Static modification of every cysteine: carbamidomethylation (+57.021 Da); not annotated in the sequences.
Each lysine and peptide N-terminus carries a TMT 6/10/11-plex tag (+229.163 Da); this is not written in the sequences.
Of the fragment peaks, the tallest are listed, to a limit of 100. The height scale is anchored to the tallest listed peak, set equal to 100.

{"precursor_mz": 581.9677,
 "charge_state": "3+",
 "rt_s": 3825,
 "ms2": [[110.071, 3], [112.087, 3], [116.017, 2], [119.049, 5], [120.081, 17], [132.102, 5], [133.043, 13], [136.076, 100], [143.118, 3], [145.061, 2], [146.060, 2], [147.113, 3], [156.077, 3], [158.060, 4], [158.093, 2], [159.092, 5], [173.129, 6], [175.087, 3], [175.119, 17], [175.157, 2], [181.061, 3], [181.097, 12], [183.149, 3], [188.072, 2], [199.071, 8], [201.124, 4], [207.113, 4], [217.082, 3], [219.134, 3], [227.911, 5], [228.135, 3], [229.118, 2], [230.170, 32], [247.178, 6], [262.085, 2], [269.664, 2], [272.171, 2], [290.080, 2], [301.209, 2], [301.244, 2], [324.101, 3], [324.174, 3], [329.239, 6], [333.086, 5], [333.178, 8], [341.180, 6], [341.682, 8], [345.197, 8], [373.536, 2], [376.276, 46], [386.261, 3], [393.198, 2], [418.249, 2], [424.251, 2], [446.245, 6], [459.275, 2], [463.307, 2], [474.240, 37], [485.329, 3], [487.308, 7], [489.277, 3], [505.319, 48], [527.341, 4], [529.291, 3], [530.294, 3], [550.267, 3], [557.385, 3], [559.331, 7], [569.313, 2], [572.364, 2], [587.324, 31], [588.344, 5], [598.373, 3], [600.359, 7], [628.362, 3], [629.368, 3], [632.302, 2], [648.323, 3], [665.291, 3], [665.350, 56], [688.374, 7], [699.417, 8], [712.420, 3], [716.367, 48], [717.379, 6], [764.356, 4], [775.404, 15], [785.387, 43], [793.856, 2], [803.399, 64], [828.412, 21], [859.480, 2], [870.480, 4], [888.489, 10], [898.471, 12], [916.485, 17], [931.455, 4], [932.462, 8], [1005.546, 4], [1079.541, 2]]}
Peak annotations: y1 = 376.276; y2 = 505.319; y3 = 665.350; y3++ = 333.178; y4 = 828.412; b1 = 345.197; b2 = 474.240; b3 = 587.324; b4 = 716.367; b5 = 803.399; b6 = 916.485; b7 = 1079.541; y2-H2O = 487.308; y3-NH3 = 648.323; y3-H2O++ = 324.174; b3-H2O = 569.313; b5-H2O = 785.387; b6-H2O = 898.471; a2 = 446.245; a3 = 559.331; a4 = 688.374; a5 = 775.404; a6 = 888.489; int. SL-CO = 173.129; int. ES-H2O = 199.071; int. SL = 201.124; int. ES = 217.082; int. CE-CO = 262.085; int. CE = 290.080; int. YC = 324.101; imm(C(cam)) = 133.043; imm(Y) = 136.076; cleaved tag = 230.170
Candidates, best first: {"DEIESLYCEK": "99%"}
Cleavages seen: 9 of 9; Source protein: Serine/threonine-protein kinase N3 (PKN3, Q6P5Z2); Species: Homo sapiens

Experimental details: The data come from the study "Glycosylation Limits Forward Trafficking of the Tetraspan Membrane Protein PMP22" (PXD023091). The sample under study is from Homo sapiens. The sample: strain: HEK293; material: cell lysate; treatment: anti-myc co-immunoprecipitation (PMP22 bait); extract: anti-myc immunoprecipitate; method: TMT 6-plex, MudPIT LC-MS/MS. The protease used was trypsin. Which fragmentation method? HCD.